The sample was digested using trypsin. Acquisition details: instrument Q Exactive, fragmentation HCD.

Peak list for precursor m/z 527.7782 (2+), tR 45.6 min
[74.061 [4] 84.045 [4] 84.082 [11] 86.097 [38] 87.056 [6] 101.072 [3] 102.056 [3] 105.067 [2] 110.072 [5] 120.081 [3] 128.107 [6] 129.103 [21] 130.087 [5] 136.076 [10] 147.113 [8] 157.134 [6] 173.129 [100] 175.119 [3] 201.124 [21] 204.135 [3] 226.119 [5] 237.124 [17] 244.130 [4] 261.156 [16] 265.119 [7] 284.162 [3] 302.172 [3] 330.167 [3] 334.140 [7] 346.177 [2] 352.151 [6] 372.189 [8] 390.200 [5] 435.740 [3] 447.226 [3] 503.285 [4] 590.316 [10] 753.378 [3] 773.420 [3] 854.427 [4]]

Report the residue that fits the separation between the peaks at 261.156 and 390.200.
They sit 129.044 apart, and that matches glutamate (E) (residue mass 129.043).

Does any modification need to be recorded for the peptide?
Negative.

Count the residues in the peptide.
Number of residues: 9.

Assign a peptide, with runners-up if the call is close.
SITYSLENK (99%)

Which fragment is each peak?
{"147.113": "y1", "261.156": "y2", "390.200": "y3", "503.285": "y4", "590.316": "y5", "753.378": "y6", "854.427": "y7", "201.124": "b2", "302.172": "b3", "129.103": "y1-H2O", "130.087": "y1-NH3", "244.130": "y2-NH3", "372.189": "y3-H2O", "284.162": "b3-H2O", "447.226": "b4-H2O", "173.129": "a2", "237.124": "TY-CO internal", "265.119": "TY internal", "330.167": "SLE internal", "334.140": "TYS-H2O internal", "352.151": "TYS internal", "74.061": "immonium T", "84.045": "immonium E-H2O", "84.082": "immonium K-NH3", "86.097": "immonium L/I", "87.056": "immonium N", "102.056": "immonium E", "136.076": "immonium Y"}